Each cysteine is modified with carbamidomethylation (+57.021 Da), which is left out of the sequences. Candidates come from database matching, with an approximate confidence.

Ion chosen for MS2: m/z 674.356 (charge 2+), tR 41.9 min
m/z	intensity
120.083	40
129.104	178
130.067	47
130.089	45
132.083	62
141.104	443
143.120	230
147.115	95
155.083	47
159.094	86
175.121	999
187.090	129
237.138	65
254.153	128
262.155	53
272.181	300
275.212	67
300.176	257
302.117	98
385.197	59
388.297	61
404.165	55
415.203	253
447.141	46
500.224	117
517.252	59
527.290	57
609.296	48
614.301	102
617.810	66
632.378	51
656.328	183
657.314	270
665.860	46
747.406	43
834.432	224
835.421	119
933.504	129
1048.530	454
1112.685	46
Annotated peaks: 147.115: y1 | 275.212: y2 | 388.297: y3 | 747.406: y6 | 834.432: y7 | 933.504: y8 | 1048.530: y9 | 617.810: y10++ | 300.176: b2 | 415.203: b3 | 129.104: y1-H2O | 130.089: y1-NH3 | 609.296: y10-NH3++ | 272.181: a2 | 447.141: int SDED | 159.094: W immonium
Assignment: LWDVSDEDLKK
Certainty: 99%
Close rivals: -
Modifications: none
Elemental formula: C60H94N14O21
Calculated mass: 1346.6718 Da
Explained intensity: 40%
Cleavages seen: 8 of 10
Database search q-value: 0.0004
Organism: Brochothrix thermosphacta
Neutral mass: 1346.697 Da

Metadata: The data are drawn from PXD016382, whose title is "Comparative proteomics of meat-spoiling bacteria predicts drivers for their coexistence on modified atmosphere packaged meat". The sample: material: bacterial cells; medium: meat simulation medium; time: exponential growth phase. Protease: trypsin. Run on Q Exactive HF-X, fragmented with HCD.